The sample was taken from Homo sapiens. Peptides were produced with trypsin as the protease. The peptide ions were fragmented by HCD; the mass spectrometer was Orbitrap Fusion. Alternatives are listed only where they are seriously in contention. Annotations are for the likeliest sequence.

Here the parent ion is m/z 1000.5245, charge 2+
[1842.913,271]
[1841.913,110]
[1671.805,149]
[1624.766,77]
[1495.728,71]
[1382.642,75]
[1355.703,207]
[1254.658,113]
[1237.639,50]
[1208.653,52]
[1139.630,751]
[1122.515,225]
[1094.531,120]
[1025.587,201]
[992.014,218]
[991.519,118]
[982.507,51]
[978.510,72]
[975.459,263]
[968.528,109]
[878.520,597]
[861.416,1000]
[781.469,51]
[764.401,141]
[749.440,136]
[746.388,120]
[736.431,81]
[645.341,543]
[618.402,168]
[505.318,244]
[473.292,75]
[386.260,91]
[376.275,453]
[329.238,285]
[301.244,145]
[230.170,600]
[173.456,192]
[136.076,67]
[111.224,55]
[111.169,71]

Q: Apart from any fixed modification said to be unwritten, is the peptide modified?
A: Yes. Modification(s): a TMT 6/10/11-plex tag on the N-terminus, deamidation on N7 and a TMT 6/10/11-plex tag on K14.

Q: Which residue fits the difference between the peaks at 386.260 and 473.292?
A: It works out to 87.032, which fits serine (S) (residue mass 87.032).

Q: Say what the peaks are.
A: 376.275 is y1 +K[TMT6plex], 505.318 is y2 +E, 618.402 is y3 +L, 781.469 is y4 +Y, 878.520 is y5 +P, 1025.587 is y6 +F, 1139.630 is y7 +N, 1254.658 is y8 +N[Deamidated], 1355.703 is y9 +T, 1671.805 is y13, 329.238 is b1 +[TMT6plex]-V, 386.260 is b2 +G, 473.292 is b3 +S, 645.341 is b5 +GD, 746.388 is b6 +T, 861.416 is b7 +N[Deamidated], 975.459 is b8 +N, 1382.642 is b11 +FPY, 1495.728 is b12 +L, 1624.766 is b13 +E, 1237.639 is y8-NH3, 301.244 is a1, 991.519 is precursor-H2O^2, 992.014 is precursor-NH3^2, 136.076 is imm Y, 230.170 is tag ion

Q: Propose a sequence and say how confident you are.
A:
* [TMT6plex]-VGSGDTN[Deamidated]NFPYLEK[TMT6plex] | very high

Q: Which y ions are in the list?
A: y1, y2, y3, y4, y5, y6, y7, y8, y9 and y13.